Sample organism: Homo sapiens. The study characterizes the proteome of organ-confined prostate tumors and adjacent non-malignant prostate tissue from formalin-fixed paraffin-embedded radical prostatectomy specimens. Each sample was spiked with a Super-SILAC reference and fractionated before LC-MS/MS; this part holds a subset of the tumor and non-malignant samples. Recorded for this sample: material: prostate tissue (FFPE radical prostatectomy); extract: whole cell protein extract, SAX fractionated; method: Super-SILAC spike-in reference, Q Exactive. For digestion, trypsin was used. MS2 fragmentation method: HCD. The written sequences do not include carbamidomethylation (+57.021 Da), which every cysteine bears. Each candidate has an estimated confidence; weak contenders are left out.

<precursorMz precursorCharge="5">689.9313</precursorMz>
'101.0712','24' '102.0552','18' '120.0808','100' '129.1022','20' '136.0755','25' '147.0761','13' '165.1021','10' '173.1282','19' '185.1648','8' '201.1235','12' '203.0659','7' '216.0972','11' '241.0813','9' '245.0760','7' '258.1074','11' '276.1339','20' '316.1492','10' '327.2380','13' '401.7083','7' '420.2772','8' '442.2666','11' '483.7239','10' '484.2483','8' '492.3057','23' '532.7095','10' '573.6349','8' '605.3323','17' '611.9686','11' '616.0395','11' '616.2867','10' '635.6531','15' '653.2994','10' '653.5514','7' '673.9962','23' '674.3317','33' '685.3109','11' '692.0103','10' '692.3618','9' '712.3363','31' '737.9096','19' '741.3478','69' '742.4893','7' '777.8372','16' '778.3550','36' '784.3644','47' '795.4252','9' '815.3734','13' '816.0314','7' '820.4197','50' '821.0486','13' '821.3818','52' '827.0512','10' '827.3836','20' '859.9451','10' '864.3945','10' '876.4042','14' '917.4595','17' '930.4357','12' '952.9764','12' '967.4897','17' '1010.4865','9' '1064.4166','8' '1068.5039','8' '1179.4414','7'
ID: KVVDYSQFQESDDADEDYGRDSGPPTKKIR
How sure: confident, 99%
Other contenders: n/a
Mods: none
Explained intensity: 66%
Residues the ladder does not order: K1-V3, Y18-D21, S22-G23, P25-R30
Fragment ions:
'101.0712','24' [immonium Q] '102.0552','18' [immonium E] '120.0808','100' [immonium F] '129.1022','20' [?] '136.0755','25' [immonium Y] '147.0761','13' [?] '165.1021','10' [?] '173.1282','19' [?] '185.1648','8' [?] '201.1235','12' [?] '203.0659','7' [internal-SD] '216.0972','11' [internal-SQ] '241.0813','9' [?] '245.0760','7' [internal-DE] '258.1074','11' [internal-QE] '276.1339','20' [internal-QF] '316.1492','10' [?] '327.2380','13' [b3] '401.7083','7' [b7-H2O 2+] '420.2772','8' [y7 2+] '442.2666','11' [b4] '483.7239','10' [?] '484.2483','8' [b8 2+] '492.3057','23' [y9 2+] '532.7095','10' [?] '573.6349','8' [y15 3+] '605.3323','17' [b5] '611.9686','11' [y16 3+] '616.0395','11' [?] '616.2867','10' [?] '635.6531','15' [y17 3+] '653.2994','10' [?] '653.5514','7' [?] '673.9962','23' [y18 3+] '674.3317','33' [y18 3+ 13C] '685.3109','11' [?] '692.0103','10' [?] '692.3618','9' [b6] '712.3363','31' [y19 3+] '737.9096','19' [y13 2+] '741.3478','69' [y20 3+] '742.4893','7' [y6] '777.8372','16' [?] '778.3550','36' [?] '784.3644','47' [y21 3+] '795.4252','9' [y14 2+] '815.3734','13' [?] '816.0314','7' [?] '820.4197','50' [b7] '821.0486','13' [?] '821.3818','52' [?] '827.0512','10' [y22 3+] '827.3836','20' [y22 3+ 13C] '859.9451','10' [y15 2+] '864.3945','10' [?] '876.4042','14' [?] '917.4595','17' [y16 2+] '930.4357','12' [?] '952.9764','12' [y17 2+] '967.4897','17' [b8] '1010.4865','9' [y18 2+] '1064.4166','8' [?] '1068.5039','8' [?] '1179.4414','7' [?]